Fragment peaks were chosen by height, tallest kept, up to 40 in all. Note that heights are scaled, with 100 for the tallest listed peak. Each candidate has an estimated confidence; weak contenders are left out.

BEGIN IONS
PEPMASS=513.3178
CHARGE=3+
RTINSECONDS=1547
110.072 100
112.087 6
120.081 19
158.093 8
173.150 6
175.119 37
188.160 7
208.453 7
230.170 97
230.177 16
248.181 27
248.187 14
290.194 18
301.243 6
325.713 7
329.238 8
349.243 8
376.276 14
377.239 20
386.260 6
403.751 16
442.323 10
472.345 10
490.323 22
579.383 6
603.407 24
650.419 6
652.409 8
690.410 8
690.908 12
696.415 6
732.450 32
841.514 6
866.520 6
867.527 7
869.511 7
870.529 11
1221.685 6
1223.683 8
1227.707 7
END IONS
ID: [TMT6plex]-FLLEHHK[TMT6plex]R (0.99)
Theoretical neutral mass: 1536.9295 Da | Intensity explained: 63% | Source protein: DCN1-like protein 1 (DCUN1D1, Q96GG9) | Protein positions: 199-206 | Organism: Homo sapiens | Measured neutral mass: 1536.932 Da | Stretches of unproven order: H6-K7
Labelled peaks: immonium H = 110.072, immonium R-NH3 = 112.087, immonium F = 120.081, y1-NH3 = 158.093, y1 = 175.119, whole tag = 230.170, a1 = 349.243, b1 = 377.239, y4(2+) = 403.751, b2 = 490.323, b3 = 603.407, y3-NH3 = 652.409, b4 = 732.450, a5 = 841.514, b5 = 869.511

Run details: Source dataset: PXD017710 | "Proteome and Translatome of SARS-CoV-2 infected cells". Biological source: Homo sapiens. Sample details: run type: fraction series; material: cells; fraction: 8. Enzyme used for proteolysis: trypsin. The instrument was Q Exactive HF, and the fragmentation method was HCD.